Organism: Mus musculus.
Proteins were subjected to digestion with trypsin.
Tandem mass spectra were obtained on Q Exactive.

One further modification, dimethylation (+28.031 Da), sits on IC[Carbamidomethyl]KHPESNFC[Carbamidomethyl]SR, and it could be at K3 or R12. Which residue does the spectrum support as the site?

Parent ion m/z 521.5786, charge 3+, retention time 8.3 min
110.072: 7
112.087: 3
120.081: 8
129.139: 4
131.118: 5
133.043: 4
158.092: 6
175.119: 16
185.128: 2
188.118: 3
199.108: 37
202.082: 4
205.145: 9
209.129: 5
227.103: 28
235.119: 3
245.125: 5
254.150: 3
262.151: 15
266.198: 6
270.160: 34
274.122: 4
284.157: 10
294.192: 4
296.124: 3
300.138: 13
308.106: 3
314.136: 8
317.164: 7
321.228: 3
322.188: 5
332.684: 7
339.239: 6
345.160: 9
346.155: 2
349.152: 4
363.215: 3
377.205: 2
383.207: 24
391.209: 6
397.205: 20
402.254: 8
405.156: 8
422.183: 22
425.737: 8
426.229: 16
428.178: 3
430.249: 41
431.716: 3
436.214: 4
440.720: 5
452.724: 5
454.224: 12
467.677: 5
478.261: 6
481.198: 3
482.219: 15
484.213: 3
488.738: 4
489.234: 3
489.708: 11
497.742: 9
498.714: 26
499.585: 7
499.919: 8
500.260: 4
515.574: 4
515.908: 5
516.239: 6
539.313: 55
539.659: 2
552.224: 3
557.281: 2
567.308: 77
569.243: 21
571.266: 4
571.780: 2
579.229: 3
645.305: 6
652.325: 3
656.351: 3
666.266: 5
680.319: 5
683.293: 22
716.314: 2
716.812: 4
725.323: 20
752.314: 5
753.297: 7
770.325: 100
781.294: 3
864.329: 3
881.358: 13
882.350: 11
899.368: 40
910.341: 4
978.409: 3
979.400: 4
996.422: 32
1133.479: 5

The site is K3, that is, IC[Carbamidomethyl]K[Dimethyl]HPESNFC[Carbamidomethyl]SR. A fit to b3 at 430.249, b4 at 567.308 and y6 at 770.325 is obtained with K3 and not with R12.

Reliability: fairly confident, 90%
Labelled peaks:
- immonium H, 110.072
- immonium R-17, 112.087
- immonium F, 120.081
- immonium C(cam), 133.043
- y1-17, 158.092
- y1, 175.119
- PE-28 internal, 199.108
- SN internal, 202.082
- PE internal, 227.103
- HP internal, 235.119
- y2-17, 245.125
- y2, 262.151
- K[Dimethyl]H-28 internal, 266.198
- b2, 274.122
- b4^2, 284.157
- K[Dimethyl]H internal, 294.192
- PES-18 internal, 296.124
- FC[Carbamidomethyl] internal, 308.106
- PES internal, 314.136
- C[Carbamidomethyl]K[Dimethyl] internal, 317.164
- b5^2, 332.684
- SNF internal, 349.152
- b6^2, 397.205
- a3, 402.254
- y3-17, 405.156
- y3, 422.183
- PESN internal, 428.178
- b3, 430.249
- b7-18^2, 431.716
- b7^2, 440.720
- C[Carbamidomethyl]K[Dimethyl]H internal, 454.224
- b8-18^2, 488.738
- b8-17^2, 489.234
- y8-18^2, 489.708
- b8^2, 497.742
- y8^2, 498.714
- parent-18^3, 515.574
- parent-17^3, 515.908
- parent-17^3 iso1, 516.239
- a4, 539.313
- y4-17, 552.224
- b4, 567.308
- y10^2, 645.305
- y5-17, 666.266
- y5, 683.293
- y11-18^2, 716.314
- y11-17^2, 716.812
- y11^2, 725.323
- y6-18, 752.314
- y6-17, 753.297
- y6, 770.325
- y7-18, 881.358
- y7, 899.368
- y8-18, 978.409
- y8-17, 979.400
- y8, 996.422
- y9, 1133.479